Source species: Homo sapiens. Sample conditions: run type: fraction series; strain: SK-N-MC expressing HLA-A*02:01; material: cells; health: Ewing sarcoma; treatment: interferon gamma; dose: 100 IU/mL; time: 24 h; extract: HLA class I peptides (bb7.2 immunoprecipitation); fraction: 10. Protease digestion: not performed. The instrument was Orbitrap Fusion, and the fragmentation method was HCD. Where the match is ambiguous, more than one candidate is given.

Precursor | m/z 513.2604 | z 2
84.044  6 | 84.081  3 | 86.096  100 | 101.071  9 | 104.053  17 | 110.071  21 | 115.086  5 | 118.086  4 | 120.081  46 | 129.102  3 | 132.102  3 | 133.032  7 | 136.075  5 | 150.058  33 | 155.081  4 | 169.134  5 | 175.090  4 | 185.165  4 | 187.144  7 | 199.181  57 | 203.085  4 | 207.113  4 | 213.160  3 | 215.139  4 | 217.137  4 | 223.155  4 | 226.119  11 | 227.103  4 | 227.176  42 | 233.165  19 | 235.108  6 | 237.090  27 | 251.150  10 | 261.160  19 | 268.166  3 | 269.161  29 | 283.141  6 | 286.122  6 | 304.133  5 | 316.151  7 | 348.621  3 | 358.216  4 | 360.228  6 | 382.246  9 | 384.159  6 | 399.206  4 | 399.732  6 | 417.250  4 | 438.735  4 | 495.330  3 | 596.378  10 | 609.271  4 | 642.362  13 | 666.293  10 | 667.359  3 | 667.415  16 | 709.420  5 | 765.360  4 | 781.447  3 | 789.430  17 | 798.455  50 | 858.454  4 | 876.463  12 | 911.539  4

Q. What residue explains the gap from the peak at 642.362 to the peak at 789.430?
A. The interval measures 147.068 and matches phenylalanine (F), residue mass 147.068.

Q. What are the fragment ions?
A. 84.04 is Imm-Q-NH3, 86.10 is Imm-L/I, 101.07 is Imm-Q, 104.05 is Imm-M, 120.08 is Imm-F, 150.06 is y1, 155.08 is int GP, 185.17 is int LV-CO, 207.11 is int FS-CO, 213.16 is int LV, 226.12 is int PQ, 233.17 is a2, 235.11 is int FS, 237.09 is y2, 261.16 is b2, 283.14 is int GPQ, 360.23 is b3, 384.16 is y3, 417.25 is b4, 609.27 is y5, 642.36 is b6, 666.29 is y6, 765.36 is y7, 789.43 is b7, 858.45 is b8-H2O, 876.46 is b8

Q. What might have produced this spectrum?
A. FLVGPQFSM - 0.99
Probable co-eluting peptide: LLMATILHL/2 at m/z 512.82, with 132.10 is y1, 227.18 is b2, 269.16 is y2, 358.22 is b3, 382.25 is y3, 495.33 is y4, 596.38 is y5, 667.42 is y6, 798.46 is y7, 911.54 is y8